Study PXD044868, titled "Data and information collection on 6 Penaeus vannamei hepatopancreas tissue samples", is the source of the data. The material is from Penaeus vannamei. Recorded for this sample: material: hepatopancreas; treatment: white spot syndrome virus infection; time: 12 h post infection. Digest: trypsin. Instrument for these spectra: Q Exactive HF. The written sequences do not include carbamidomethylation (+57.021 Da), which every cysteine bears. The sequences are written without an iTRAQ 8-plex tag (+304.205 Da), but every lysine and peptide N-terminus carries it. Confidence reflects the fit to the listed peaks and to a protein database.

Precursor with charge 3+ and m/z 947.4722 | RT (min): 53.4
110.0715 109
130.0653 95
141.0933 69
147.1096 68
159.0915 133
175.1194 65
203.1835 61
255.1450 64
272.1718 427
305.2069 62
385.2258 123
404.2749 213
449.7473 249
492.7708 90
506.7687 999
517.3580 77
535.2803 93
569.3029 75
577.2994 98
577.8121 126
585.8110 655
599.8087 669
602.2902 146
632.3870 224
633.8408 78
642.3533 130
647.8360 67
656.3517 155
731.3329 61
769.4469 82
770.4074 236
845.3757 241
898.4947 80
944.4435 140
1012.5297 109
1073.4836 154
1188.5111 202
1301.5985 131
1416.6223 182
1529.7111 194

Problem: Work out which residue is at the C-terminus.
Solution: R = arginine.

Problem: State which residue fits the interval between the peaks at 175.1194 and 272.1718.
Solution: A difference of 97.0524 is observed; it matches proline (P), residue mass 97.0528.

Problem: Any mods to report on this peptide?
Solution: The answer is no.

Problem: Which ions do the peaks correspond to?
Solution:
| m/z | ion |
|---|---|
| 175.1194 | y1 +R |
| 272.1718 | y2 +P |
| 602.2902 | y5 +SNE |
| 731.3329 | y6 +E |
| 845.3757 | y7 +N |
| 944.4435 | y8 +V |
| 1073.4836 | y9 +E |
| 1188.5111 | y10 +D |
| 1301.5985 | y11 +L |
| 1416.6223 | y12 +D |
| 1529.7111 | y13 +L |
| 404.2749 | b1 +V |
| 517.3580 | b2 +L |
| 632.3870 | b3 +D |
| 769.4469 | b4 +H |
| 385.2258 | b4++ |
| 898.4947 | b5 +E |
| 449.7473 | b5++ |
| 1012.5297 | b6 +N |
| 506.7687 | b6++ |
| 599.8087 | b7++ +W |
| 656.3517 | b8++ +I |
| 770.4074 | b10++ +LD |
| 255.1450 | y2-NH3 |
| 647.8360 | b8-NH3++ |
| 110.0715 | Imm-H |
| 159.0915 | Imm-W |

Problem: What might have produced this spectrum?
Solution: VLDHENWILDLDEVNESNEPR (secure)

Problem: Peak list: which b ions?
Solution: b1, b2, b3, b4, b5, b6, b7, b8 and b10.

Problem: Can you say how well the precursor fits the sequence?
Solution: Error +0.6 ppm vs. calculated m/z 947.4716.

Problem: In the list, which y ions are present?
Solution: y1, y2, y5, y6, y7, y8, y9, y10, y11, y12 and y13.

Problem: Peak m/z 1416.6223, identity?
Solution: m/z 1416.6223: y12, the last 12 residues (DLDEVNESNEPR), charge 1+.